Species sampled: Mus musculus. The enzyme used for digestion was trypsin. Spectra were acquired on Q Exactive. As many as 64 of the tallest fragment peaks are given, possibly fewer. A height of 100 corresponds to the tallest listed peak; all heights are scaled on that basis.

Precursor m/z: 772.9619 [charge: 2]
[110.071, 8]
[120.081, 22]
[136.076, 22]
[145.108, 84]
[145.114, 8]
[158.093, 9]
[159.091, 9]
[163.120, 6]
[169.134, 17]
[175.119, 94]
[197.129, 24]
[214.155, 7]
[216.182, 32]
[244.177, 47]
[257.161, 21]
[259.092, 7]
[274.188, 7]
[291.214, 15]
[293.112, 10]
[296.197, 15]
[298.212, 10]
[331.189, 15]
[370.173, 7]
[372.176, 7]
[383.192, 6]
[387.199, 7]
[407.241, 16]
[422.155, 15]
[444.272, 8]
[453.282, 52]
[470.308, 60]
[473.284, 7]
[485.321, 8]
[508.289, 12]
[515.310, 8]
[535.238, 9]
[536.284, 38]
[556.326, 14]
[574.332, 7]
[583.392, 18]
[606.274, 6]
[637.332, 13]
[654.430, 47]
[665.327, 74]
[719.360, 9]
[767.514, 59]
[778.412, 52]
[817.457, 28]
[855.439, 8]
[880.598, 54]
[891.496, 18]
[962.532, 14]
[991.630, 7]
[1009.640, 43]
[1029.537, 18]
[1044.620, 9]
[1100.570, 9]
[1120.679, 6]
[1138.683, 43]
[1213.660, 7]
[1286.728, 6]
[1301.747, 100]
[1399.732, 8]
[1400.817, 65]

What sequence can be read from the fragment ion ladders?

Precursor neutral mass is 1543.909 Da (m/z 772.9619, charge state 2+).

Beginning at water plus a proton (19.018), read the y ions from the C-terminus:
y1 175.119: +156.101 = R
y2 274.188: +99.069 = V
y4 470.308: +196.120 = perhaps P + V (order unknown)
y5 583.392: +113.084 = L/I
y6 654.430: +71.038 = A
y7 767.514: +113.084 = L/I
y8 880.598: +113.084 = L/I
y9 1009.640: +129.042 = E
y10 1138.683: +129.043 = E
y11 1301.747: +163.064 = Y
Gap from the last y ion to MH+: 243.17 = V with the terminal +144.10

b ions: N-terminus first, starting mass one proton (1.007):
b1 244.177: +243.170 = V with the terminal +144.10
b2 407.241: +163.064 = Y
b3 536.284: +129.043 = E
b4 665.327: +129.043 = E
b5 778.412: +113.085 = L/I
b6 891.496: +113.084 = L/I
b7 962.532: +71.036 = A

That gives [iTRAQ4plex]-VYEELLAL(196.120 Da)VR; these steps do not settle the rest. I and L are not distinguished.

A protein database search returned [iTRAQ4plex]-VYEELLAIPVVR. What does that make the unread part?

196.120: PV, 196.121 by calculation
The whole peptide comes to 1543.910 Da, against 1543.909 measured.

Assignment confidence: high, 99%
Fragment assignments: y1 175.12 | y2 274.19 | y4 470.31 | y5 583.39 | y6 654.43 | y7 767.51 | y8 880.60 | y9 1009.64 | y10 1138.68 | y11 1301.75 | b1 244.18 | b2 407.24 | b3 536.28 | b4 665.33 | b5 778.41 | b6 891.50 | b7 962.53 | y1-NH3 158.09 | y2-NH3 257.16 | y4-NH3 453.28 | y9-H2O 991.63 | y10-H2O 1120.68 | a1 216.18 | a3 508.29 | a4 637.33 | internal-PV-CO 169.13 | internal-PV 197.13 | internal-EE 259.09 | internal-YE 293.11 | internal-PVV 296.20 | internal-LLA 298.21 | internal-EEL 372.18 | internal-YEE 422.16 | internal-YEEL 535.24 | imm Y 136.08 | cleaved tag 145.11